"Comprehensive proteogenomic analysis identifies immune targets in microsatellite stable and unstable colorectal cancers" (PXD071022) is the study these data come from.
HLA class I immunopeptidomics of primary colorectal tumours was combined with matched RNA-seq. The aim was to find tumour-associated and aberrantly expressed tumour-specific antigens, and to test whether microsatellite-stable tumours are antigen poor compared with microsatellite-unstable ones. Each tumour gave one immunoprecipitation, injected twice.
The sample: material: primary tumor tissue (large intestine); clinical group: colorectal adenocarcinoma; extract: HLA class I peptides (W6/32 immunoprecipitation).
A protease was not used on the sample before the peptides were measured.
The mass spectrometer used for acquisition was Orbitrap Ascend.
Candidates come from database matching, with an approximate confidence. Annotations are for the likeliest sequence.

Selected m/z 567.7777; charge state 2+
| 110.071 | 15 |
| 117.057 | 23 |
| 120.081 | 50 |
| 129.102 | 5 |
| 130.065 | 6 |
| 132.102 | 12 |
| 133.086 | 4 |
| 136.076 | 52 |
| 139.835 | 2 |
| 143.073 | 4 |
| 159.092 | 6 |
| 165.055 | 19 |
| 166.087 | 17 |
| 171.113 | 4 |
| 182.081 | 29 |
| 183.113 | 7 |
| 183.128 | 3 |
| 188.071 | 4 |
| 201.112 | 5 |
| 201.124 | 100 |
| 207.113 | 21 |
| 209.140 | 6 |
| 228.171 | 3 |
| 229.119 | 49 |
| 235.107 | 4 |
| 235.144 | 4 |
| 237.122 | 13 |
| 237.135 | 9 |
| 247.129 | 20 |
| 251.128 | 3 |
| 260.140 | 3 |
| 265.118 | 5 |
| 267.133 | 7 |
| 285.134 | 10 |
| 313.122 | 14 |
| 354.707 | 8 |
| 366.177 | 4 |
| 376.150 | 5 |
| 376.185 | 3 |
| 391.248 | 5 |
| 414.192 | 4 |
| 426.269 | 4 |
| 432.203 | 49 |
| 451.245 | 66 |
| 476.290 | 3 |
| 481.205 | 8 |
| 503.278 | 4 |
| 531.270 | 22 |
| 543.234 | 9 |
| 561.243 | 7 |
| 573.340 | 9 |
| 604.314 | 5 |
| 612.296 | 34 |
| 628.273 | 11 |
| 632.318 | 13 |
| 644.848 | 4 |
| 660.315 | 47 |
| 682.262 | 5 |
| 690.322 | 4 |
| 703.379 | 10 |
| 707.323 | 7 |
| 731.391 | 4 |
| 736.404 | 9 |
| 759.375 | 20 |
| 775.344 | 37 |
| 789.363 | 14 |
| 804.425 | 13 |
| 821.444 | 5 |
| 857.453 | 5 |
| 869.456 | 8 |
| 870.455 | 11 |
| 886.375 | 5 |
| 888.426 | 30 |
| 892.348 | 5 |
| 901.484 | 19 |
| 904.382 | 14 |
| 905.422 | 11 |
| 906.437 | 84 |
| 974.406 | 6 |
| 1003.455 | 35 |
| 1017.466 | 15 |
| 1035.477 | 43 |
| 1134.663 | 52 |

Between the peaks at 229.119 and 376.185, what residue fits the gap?
The separation is 147.066, consistent with phenylalanine (F) at residue mass 147.068.

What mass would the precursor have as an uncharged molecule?
1133.541 Da, found by subtracting 1.00728 from the m/z and multiplying the difference by 2.

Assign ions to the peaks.
132.10,y1
247.13,y2
612.30,y5
906.44,y7
1035.48,y8
229.12,b2
376.19,b3
660.32,b5
888.43,b7
1003.46,b8
1017.47,y8-H2O
201.12,a2
632.32,a5
209.14,internal-HV-CO
237.14,internal-HV
285.13,internal-FH
366.18,internal-HVE
432.20,internal-FFH
481.21,internal-HVED
531.27,internal-FFHV
561.24,internal-EFFH
110.07,imm(H)
120.08,imm(F)

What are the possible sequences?
VEFFHVEDL (99%)